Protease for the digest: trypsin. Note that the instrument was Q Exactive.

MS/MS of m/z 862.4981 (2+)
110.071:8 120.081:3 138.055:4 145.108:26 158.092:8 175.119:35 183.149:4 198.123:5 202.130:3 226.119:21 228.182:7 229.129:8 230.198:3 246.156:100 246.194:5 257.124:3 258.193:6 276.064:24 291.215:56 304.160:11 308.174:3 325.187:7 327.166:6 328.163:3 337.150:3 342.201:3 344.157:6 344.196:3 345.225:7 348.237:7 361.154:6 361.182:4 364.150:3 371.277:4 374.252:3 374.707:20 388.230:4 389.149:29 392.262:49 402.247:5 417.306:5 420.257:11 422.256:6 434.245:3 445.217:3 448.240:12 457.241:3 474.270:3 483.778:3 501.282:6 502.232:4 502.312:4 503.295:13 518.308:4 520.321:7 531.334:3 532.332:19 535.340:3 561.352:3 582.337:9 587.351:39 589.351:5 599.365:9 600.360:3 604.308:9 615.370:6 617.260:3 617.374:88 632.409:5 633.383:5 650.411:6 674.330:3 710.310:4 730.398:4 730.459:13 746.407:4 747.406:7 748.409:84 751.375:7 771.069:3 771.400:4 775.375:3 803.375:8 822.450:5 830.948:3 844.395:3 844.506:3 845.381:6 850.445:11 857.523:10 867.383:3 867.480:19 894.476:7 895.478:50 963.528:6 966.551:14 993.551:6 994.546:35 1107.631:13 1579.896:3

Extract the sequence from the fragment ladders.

For precursor m/z 862.4981 and charge 2+: neutral mass 1722.982 Da.

y ions in order from the C-terminus, measured from water plus a proton (19.018):
y1 291.215: +272.197 = K(+144.10)
y2 392.262: +101.047 = T
y3 520.321: +128.059 = Q
y4 617.374: +97.053 = P
y5 730.459: +113.085 = L/I
End of the y ladder to MH+: 993.53 = an unresolved gap

Here is the b series, read from the N-terminus and starting from a proton (1.007):
b1 417.306: +416.299 = K(+144.10) with the terminal +144.10
b2 532.332: +115.026 = D
b3 633.383: +101.051 = T
b4 748.409: +115.026 = D
b5 895.478: +147.069 = F
b6 994.546: +99.068 = V
b7 1107.631: +113.085 = L/I

The matching peptide is [iTRAQ4plex]-K[iTRAQ4plex]DTDFVLPQTK[iTRAQ4plex]; 1722.988 Da is its calculated mass. Note that the steps do not separate L from I.

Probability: 99%
Explained peaks: 291.22 [y(1)+], 392.26 [y(2)+], 520.32 [y(3)+], 617.37 [y(4)+], 730.46 [y(5)+], 417.31 [b(1)+], 532.33 [b(2)+], 633.38 [b(3)+], 748.41 [b(4)+], 895.48 [b(5)+], 448.24 [b(5)++], 994.55 [b(6)+], 1107.63 [b(7)+], 374.25 [y(2)-H2O+], 502.31 [y(3)-H2O+], 503.30 [y(3)-NH3+], 599.37 [y(4)-H2O+], 615.37 [b(3)-H2O+], 730.40 [b(4)-H2O+], 867.48 [a(5)+], 966.55 [a(6)+], 198.12 [internal PQ-CO], 226.12 [internal PQ], 327.17 [internal PQT], 364.15 [internal TDF], 120.08 [imm F], 145.11 [intact tag]